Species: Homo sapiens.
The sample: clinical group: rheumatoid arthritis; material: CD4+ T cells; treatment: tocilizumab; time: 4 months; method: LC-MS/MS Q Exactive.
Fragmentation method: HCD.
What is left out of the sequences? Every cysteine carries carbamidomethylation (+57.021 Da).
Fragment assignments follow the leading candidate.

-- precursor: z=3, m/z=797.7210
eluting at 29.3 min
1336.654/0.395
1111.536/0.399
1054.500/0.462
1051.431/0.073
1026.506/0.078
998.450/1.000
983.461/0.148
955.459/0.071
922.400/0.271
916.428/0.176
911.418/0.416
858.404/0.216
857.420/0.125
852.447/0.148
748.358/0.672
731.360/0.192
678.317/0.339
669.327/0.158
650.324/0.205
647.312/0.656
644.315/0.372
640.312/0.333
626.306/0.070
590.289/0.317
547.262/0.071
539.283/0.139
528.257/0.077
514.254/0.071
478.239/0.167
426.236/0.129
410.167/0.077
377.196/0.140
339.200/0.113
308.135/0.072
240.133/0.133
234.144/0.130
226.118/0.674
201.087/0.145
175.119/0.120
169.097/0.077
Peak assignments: y1 = 175.119 | y6 = 590.289 | y7 = 647.312 | y8 = 748.358 | y9 = 911.418 | y10 = 998.450 | y11 = 1111.536 | y13 = 1336.654 | b7 = 678.317 | b10 = 983.461 | b11 = 1054.500 | b13++ = 640.312 | y11-H2O++ = 547.262 | b5-H2O = 410.167 | b15-H2O++ = 731.360 | a7 = 650.324 | a11 = 1026.506 | internal PA = 169.097 | internal PQ = 226.118 | internal PQI = 339.200 | internal PQIS = 426.236
Proposed peptide: SDGPALHPAHAPQISYTGPSSSGR as its M+1 isotope
Estimated confidence: very likely
Calculated mass: 2389.1411 Da
Explained intensity: 71%
Backbone bonds with an ion: 10 of 23
Protein match: Cytoplasmic protein NCK2 (NCK2, O43639)
Order not shown by the fragments: S1-H7, P8-H10, P12-Q13, P19-G23